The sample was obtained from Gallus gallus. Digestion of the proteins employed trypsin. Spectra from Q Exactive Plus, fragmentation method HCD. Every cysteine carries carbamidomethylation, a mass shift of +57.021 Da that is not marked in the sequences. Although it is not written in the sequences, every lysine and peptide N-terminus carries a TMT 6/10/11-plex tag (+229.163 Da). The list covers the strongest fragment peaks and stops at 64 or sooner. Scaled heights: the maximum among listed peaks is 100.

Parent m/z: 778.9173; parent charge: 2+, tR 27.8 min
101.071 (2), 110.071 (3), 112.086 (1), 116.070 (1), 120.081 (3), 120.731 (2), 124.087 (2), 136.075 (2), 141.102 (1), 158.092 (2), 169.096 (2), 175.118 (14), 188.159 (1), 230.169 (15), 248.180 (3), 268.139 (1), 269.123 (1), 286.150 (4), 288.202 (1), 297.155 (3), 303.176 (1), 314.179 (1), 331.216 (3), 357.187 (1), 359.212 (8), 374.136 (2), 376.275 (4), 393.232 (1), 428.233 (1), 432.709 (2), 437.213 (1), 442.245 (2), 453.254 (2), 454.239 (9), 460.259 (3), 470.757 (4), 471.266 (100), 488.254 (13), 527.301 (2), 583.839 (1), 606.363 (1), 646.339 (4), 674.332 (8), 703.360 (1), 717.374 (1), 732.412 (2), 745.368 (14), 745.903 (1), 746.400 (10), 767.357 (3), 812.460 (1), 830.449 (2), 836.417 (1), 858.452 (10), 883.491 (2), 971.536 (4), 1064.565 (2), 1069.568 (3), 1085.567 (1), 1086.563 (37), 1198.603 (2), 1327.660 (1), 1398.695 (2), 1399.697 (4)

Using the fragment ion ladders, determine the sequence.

Precursor m/z 778.9173 at 2+ works out to 1555.820 Da neutral mass.

y ions, from the C-terminus, starting at water plus a proton (19.018):
y1 175.118: +156.100 = R
y2 303.176: +128.058 = Q
y4 471.266: +168.090 = a gap that fits A + P (order open)
y? 812.460: +341.194 = a gap of unknown composition
y? 883.491: +71.031 = A
y? 1069.568: +186.077 = W
Whole peptide (MH+) minus the last y ion: 487.26 = a gap consistent with E + E, after taking off the terminal +229.16

Starting from a proton (1.007), the b series reads from the N-terminus:
b1 359.212: +358.205 = E with the terminal +229.16
b2 488.254: +129.042 = E
b3 674.332: +186.078 = W
b4 745.368: +71.036 = A
b5 858.452: +113.084 = L/I
b6 971.536: +113.084 = L/I
b7 1086.563: +115.027 = D

So far the sequence reads EEWALLD<168.090>QR, with masses in place of the unread parts. Leu and Ile weigh the same, so both are written L.

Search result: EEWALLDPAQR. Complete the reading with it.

PA weighs 168.090, for the gap of 168.090.
Total: 1555.820 Da calculated, 1555.820 Da from the precursor.

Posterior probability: 99%
Interpreted peaks:
| m/z | ion |
|---|---|
| 175.118 | y1 +R |
| 303.176 | y2 +Q |
| 471.266 | y4 +PA |
| 812.460 | y7 +LLD |
| 883.491 | y8 +A |
| 1069.568 | y9 +W |
| 359.212 | b1 +E |
| 488.254 | b2 +E |
| 674.332 | b3 +W |
| 745.368 | b4 +A |
| 858.452 | b5 +L |
| 971.536 | b6 +L |
| 1086.563 | b7 +D |
| 158.092 | y1-NH3 |
| 286.150 | y2-NH3 |
| 357.187 | y3-NH3 |
| 453.254 | y4-H2O |
| 454.239 | y4-NH3 |
| 331.216 | a1 |
| 460.259 | a2 |
| 646.339 | a3 |
| 717.374 | a4 |
| 141.102 | internal PA-CO |
| 169.096 | internal PA |
| 297.155 | internal PAQ |
| 101.071 | immonium Q |
| 112.086 | immonium R-NH3 |
| 230.169 | tag ion |